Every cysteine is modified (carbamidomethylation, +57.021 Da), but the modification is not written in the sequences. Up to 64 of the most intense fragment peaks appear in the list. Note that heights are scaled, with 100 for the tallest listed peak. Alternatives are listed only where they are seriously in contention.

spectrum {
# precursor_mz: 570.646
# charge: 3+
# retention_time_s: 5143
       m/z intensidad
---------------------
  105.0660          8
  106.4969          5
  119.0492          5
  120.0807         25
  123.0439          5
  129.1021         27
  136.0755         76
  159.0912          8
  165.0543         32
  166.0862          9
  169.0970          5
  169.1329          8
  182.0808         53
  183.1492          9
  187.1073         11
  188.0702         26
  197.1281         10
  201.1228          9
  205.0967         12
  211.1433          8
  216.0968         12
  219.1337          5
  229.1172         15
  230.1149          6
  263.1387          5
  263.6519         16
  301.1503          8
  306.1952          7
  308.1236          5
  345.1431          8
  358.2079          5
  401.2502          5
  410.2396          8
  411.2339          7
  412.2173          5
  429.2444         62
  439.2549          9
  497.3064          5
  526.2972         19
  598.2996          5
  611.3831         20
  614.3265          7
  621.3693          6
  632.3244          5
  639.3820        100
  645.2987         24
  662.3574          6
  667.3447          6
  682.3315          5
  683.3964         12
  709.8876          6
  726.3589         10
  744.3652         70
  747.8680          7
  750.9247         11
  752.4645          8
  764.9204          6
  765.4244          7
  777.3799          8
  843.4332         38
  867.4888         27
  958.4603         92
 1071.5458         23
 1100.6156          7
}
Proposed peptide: KTGAAPIIDVVRSGYY
Estimated confidence: near certain
Modified residues: none; Elemental formula: C78H124N20O23; Calculated mass: 1708.9148 Da; Backbone bonds with an ion: 10 of 15; Precursor neutral mass: 1708.916 Da
Matched peaks:
136.0755  Imm-Y
169.0970  internal-AP
182.0808  y1
183.1492  internal-PI-CO
201.1228  internal-ID-CO
211.1433  internal-PI
229.1172  internal-ID
230.1149  internal-TGA
263.6519  b6(2+)
301.1503  internal-TGAA
308.1236  internal-SGY
345.1431  y2
358.2079  b4
401.2502  a5
411.2339  b5-H2O
412.2173  b5-NH3
429.2444  b5
439.2549  internal-PIID
526.2972  b6
611.3831  a7
621.3693  b7-H2O
639.3820  b7
645.2987  y5
683.3964  b14(2+)
726.3589  y6-H2O
744.3652  y6
752.4645  b8
764.9204  b15(2+)
765.4244  b15(2+) M+1
843.4332  y7
867.4888  b9
958.4603  y8
1071.5458  y9

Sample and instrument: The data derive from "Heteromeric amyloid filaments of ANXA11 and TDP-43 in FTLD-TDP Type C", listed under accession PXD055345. Taxon: Homo sapiens. Recorded for this sample: material: prefrontal cortex, sarkosyl-insoluble filament extract; clinical group: FTLD-TDP type C; extract: sarkosyl-insoluble, chymotrypsin digest; fraction: 2. Proteolysis was carried out with chymotrypsin. The fragmentation method was HCD, and the measurements were made on Q Exactive Plus.